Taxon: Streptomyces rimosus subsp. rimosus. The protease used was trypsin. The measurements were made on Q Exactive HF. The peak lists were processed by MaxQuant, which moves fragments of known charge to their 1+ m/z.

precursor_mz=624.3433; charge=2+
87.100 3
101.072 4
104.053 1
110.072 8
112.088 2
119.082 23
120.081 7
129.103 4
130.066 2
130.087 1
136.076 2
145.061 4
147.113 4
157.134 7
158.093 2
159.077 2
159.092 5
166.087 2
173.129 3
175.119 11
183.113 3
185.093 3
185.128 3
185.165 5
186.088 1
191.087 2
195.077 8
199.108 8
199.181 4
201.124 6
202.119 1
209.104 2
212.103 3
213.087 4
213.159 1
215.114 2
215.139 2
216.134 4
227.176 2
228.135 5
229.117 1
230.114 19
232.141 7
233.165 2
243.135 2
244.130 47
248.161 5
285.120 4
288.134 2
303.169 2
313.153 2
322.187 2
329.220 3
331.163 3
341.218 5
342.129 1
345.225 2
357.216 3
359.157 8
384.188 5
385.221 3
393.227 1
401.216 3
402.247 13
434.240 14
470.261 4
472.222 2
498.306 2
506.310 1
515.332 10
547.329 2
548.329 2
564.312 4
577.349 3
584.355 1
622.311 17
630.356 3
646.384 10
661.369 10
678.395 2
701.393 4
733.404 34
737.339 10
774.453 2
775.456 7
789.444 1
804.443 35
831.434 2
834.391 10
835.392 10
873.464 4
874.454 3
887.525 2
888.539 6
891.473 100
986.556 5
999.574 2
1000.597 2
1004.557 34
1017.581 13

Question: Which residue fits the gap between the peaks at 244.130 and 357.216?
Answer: Observed difference: 113.086. Matching residue: leucine or isoleucine (L/I). Residue mass: 113.084.

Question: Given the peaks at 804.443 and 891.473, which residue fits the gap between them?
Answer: Subtraction gives 87.030, which matches the residue mass of serine (S) (87.032).

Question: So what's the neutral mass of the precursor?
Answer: 1246.672 Da, the result of (m/z minus 1.00728) times 2.

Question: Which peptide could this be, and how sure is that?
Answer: SGVISASMLGLGR
Confidence: very high, 99%
Next best: none in contention

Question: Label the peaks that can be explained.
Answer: 104.053 = imm(M) | 112.088 = imm(R-NH3) | 145.061 = b2 | 158.093 = y1-NH3 | 159.077 = int SA | 173.129 = int IS-CO | 175.119 = y1 | 183.113 = int IS-H2O | 185.165 = int VI-CO | 201.124 = int IS | 213.159 = int VI | 215.114 = y2-NH3 | 216.134 = a3 | 228.135 = int GLG | 232.141 = y2 | 244.130 = b3 | 329.220 = a4 | 341.218 = int LGLG | 345.225 = y3 | 357.216 = b4 | 385.221 = y4-NH3 | 402.247 = y4 | 498.306 = y5-NH3 | 515.332 = y5 | 733.404 = y7 | 804.443 = y8 | 873.464 = y9-H2O | 874.454 = y9-NH3 | 891.473 = y9 | 986.556 = y10-H2O | 1004.557 = y10

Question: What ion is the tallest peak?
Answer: The identity of the m/z 891.473 peak is y9: the last 9 residues (SASMLGLGR), charge 1+.